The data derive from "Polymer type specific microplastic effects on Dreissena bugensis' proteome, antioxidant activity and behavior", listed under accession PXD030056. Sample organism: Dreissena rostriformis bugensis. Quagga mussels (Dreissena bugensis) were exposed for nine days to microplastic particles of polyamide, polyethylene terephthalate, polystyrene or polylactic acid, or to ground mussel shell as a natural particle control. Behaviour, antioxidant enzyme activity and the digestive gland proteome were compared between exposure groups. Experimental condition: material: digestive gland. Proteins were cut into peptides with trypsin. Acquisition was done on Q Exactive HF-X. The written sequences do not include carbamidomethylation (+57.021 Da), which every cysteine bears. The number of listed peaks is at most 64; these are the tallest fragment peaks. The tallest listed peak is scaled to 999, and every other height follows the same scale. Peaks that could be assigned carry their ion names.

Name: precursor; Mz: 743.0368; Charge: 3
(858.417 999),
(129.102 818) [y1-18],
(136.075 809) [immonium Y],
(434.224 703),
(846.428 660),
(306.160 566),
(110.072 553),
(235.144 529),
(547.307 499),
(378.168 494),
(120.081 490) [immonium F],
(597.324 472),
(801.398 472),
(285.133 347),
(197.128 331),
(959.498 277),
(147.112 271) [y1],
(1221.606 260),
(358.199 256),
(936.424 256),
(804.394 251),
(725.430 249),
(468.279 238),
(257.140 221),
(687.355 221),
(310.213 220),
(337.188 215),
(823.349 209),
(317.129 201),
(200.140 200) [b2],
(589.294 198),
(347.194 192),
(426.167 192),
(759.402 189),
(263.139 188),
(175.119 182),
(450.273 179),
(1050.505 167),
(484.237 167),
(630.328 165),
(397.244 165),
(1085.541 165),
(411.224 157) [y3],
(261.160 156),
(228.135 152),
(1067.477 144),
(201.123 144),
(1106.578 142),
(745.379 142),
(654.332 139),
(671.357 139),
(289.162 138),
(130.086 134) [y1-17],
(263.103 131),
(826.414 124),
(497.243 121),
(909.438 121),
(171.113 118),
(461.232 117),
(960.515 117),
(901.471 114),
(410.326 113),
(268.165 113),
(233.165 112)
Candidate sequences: {"KAFDDAIAELDNLREDTYK": 0.60}
Measured neutral mass: 2226.089 Da
Further peaks fit a co-eluting peptide: VYDFLSAVQDQAK (2+, m/z 742.37): 263.14 b2; 378.17 b3; 461.23 y4; 589.29 y5; 759.40 y7; 846.43 y8; 1106.58 y10; 1221.61 y11